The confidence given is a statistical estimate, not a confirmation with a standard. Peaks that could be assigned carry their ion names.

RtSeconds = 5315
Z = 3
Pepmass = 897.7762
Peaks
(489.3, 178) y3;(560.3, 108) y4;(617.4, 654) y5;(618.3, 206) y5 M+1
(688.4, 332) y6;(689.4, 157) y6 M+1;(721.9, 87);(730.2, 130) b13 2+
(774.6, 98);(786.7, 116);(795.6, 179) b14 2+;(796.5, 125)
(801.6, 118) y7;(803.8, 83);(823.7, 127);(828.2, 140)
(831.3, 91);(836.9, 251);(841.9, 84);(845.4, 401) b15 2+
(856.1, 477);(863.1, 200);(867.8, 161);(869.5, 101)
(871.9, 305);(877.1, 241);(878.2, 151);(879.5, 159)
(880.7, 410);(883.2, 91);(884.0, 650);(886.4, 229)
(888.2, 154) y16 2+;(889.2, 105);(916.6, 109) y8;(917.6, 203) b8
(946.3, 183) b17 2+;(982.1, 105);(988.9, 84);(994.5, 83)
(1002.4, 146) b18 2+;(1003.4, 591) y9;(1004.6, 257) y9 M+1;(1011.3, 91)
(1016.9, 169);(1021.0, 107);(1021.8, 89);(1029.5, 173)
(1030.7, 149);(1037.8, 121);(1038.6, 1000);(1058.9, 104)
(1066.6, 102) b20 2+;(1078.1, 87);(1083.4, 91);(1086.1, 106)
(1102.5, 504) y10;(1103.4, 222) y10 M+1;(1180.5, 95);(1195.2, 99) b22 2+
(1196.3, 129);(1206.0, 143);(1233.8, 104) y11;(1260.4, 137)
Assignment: ISNRPAFMPSEGK[+43.0058]MVSDIAGAWQR - 0.85
Chemical formula: C116H183N35O35S2; Calculated mass: 2690.3057 Da; Precursor error: +0.4 ppm; Share of listed intensity explained: 41%; From protein: Alpha-actinin-2 (Actn2, Q9JI91); Residues: 354-377

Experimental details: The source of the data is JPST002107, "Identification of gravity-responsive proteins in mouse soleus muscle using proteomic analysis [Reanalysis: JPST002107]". Taxonomy: Mus musculus. Sample conditions: strain: C57BL/6J; material: soleus muscle; treatment: hypergravity. enzyme=trypsin. These spectra were measured on LTQ Orbitrap Elite. The fragment scans are low resolution (about ±0.5 m/z).